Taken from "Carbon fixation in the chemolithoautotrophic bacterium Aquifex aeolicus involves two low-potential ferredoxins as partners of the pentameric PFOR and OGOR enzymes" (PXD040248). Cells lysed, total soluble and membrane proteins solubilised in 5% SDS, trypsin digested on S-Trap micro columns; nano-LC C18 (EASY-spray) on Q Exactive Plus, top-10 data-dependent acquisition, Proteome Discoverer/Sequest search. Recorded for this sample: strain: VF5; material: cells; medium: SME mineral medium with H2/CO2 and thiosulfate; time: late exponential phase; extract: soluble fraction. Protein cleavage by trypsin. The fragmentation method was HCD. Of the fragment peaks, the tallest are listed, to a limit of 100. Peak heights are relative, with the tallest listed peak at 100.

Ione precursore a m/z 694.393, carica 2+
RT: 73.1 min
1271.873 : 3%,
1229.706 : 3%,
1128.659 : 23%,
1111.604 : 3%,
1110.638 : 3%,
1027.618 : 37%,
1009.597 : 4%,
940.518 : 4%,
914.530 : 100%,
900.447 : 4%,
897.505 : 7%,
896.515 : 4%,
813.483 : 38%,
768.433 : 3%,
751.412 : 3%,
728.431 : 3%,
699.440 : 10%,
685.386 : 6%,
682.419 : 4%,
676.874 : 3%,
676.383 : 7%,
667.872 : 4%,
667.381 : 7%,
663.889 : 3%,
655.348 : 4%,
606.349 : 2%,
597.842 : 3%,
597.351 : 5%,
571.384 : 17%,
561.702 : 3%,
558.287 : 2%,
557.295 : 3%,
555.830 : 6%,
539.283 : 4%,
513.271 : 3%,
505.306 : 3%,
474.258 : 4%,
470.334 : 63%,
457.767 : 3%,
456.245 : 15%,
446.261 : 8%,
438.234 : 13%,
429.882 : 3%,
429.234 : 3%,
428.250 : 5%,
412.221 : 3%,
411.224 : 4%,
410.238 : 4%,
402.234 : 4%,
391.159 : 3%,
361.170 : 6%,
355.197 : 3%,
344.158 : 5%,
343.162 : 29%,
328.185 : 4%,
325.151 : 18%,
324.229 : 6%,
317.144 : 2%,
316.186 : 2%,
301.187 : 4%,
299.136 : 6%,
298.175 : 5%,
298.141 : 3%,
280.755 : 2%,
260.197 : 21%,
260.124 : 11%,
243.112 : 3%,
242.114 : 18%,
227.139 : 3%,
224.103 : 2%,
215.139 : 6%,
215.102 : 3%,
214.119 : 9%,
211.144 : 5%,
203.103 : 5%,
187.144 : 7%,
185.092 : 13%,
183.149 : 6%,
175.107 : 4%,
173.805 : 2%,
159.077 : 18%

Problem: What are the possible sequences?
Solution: TGTTLTNQTPILK (99%)

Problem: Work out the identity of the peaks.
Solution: y2 at 260.197 | y4 at 470.334 | y5 at 571.384 | y6 at 699.440 | y7 at 813.483 | y8 at 914.530 | y8++ at 457.767 | y9 at 1027.618 | y10 at 1128.659 | y11 at 1229.706 | b2 at 159.077 | b3 at 260.124 | b4 at 361.170 | b5 at 474.258 | y6-NH3 at 682.419 | y8-H2O at 896.515 | y8-NH3 at 897.505 | y9-H2O at 1009.597 | y9-H2O++ at 505.306 | y10-H2O at 1110.638 | y10-H2O++ at 555.830 | y11-H2O++ at 606.349 | b3-H2O at 242.114 | b4-H2O at 343.162 | b5-H2O at 456.245 | b6-H2O at 557.295 | b9-H2O at 900.447 | a5 at 446.261 | p-H2O++ at 685.386 | TT-CO internal at 175.107 | PI-CO internal at 183.149 | TT-H2O internal at 185.092 | TL-CO internal at 187.144 | TT internal at 203.103 | PI internal at 211.144 | TL internal at 215.139 | TTL-H2O internal at 298.175 | TTL internal at 316.186 | PIL internal at 324.229 | TNQ internal at 344.158

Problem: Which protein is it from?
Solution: Putative L-lysine 2,3-aminomutase aq_1632 (aq_1632, O67554), residues 232 to 244.

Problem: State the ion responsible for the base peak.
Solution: Ion y8 is the peak at m/z 914.530: the last 8 residues (TNQTPILK), charge 1+.

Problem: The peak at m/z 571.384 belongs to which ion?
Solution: m/z 571.384 is due to y5, that is, the last 5 residues (TPILK), charge 1+.

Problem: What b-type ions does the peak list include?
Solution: b2, b3, b4 and b5.